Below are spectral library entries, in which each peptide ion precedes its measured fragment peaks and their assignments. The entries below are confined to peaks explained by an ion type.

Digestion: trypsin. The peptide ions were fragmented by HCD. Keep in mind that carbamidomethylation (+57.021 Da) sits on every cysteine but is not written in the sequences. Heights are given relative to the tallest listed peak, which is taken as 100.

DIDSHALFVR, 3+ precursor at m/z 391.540
86.0970=100 "imm L/I", 88.0398=7 "a1", 110.0716=52 "imm H", 112.0872=3 "imm R-NH3", 120.0810=42 "imm F", 158.0923=4 "y1-NH3", 175.1190=23 "y1", 181.1089=3 "int. HA-CO",
185.1288=2 "int. AL", 201.1234=44 "a2", 209.1037=5 "int. HA", 225.0981=8 "int. SH", 229.1178=5 "b2", 233.1646=8 "int. LF-CO", 257.1609=4 "y2-NH3", 261.1601=4 "int. LF",
322.1137=3 "int. DSH-H2O", 332.1973=3 "int. ALF", 340.1259=5 "int. DSH", 371.7216=5 "y6++", 404.2310=2 "y3-NH3", 421.2560=5 "y3", 534.3400=11 "y4", 605.3775=18 "y5"
Confidence in the match: very high, 99%

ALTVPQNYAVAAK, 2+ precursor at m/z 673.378
101.0714=8 "imm Q", 129.1022=21 "y1-H2O", 130.0859=8 "y1-NH3", 136.0755=15 "imm Y", 147.1129=15 "y1", 157.1335=85 "a2", 171.1135=6 "int. AV", 185.1284=64 "b2",
197.1277=17 "int. VP", 198.1230=6 "int. PQ-CO", 215.1140=6 "int. QN-CO", 215.1388=16 "int. LT", 218.1487=10 "y2", 226.1175=33 "int. PQ", 242.1494=8 "int. AVA", 243.1100=8 "int. QN",
268.1652=100 "b3-H2O", 278.1137=11 "int. NY", 286.1749=27 "b3", 289.1857=13 "y3", 340.1624=33 "int. PQN", 349.1482=16 "int. NYA", 388.2552=6 "y4", 459.2922=6 "y5",
481.2576=7 "y9++", 574.2626=19 "int. PQNYA", 736.3969=10 "y7", 961.5081=8 "y9"
Confidence in the match: very high, 99%

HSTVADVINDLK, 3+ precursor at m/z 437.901
110.0714=100 "imm H", 129.1022=95 "y1-H2O", 130.0863=39 "y1-NH3", 147.1125=71 "y1", 207.0880=9 "b2-H2O", 225.0983=20 "b2", 260.1967=20 "y2", 308.1357=9 "b3-H2O",
343.1620=19 "int. IND", 425.2124=9 "b4", 489.2645=9 "y4", 602.3484=10 "y5", 611.2778=11 "b6"
Confidence in the match: very high, 99%